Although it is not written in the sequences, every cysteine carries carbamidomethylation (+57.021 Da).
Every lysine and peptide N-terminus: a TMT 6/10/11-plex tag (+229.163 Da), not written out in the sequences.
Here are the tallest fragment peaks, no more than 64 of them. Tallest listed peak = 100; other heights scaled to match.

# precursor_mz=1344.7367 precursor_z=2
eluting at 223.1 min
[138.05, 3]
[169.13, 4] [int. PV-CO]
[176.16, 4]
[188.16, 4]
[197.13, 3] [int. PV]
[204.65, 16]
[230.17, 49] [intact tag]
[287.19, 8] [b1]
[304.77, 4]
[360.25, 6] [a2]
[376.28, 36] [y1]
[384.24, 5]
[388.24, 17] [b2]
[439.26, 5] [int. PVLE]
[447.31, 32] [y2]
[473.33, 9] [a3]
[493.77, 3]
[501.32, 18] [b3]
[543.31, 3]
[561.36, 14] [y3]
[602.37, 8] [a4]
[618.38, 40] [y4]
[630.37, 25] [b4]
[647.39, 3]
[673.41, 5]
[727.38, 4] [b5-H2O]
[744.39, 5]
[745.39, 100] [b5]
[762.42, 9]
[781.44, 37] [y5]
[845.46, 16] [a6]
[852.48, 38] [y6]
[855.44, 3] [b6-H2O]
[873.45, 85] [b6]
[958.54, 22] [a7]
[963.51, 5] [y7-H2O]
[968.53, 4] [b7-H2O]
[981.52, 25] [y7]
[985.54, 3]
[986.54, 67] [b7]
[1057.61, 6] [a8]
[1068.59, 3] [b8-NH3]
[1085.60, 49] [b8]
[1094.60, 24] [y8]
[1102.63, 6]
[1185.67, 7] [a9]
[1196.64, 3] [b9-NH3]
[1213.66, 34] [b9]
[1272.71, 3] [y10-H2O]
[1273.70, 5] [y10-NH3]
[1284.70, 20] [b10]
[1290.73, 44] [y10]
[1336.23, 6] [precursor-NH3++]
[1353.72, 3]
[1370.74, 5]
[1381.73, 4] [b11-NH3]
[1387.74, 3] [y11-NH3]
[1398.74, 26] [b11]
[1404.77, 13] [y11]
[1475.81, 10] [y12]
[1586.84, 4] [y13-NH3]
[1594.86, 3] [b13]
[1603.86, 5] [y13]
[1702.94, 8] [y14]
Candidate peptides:
1) GTLEDQIVQANPVLEAYGNAK - 0.99
PTMs: only the fixed ones
Monoisotopic mass: 2687.4536 Da
Precursor mass error: +2.0 ppm
Intensity explained: 92%
Backbone bonds with an ion: 19 of 20
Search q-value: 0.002
Neutral mass: 2687.459 Da
Residues whose order the peaks leave open: P12-V13

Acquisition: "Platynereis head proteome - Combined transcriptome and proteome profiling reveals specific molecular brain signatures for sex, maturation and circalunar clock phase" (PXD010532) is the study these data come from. The sample was obtained from Platynereis dumerilii. The study profiles head proteomes of the marine annelid Platynereis dumerilii across sex, sexual maturation stage (immature, premature, mature) and circalunar phase (new moon versus free-running full moon), alongside transcriptomes from the same samples. A second TMT set compared immature animals at new moon and free-running full moon to confirm the strong lunar regulation of proteins. Experimental condition: material: head; time: immature; mixed in run: new moon and free-running full moon, immature heads. The digesting enzyme was trypsin. The instrument was Q Exactive, and the fragmentation method was HCD.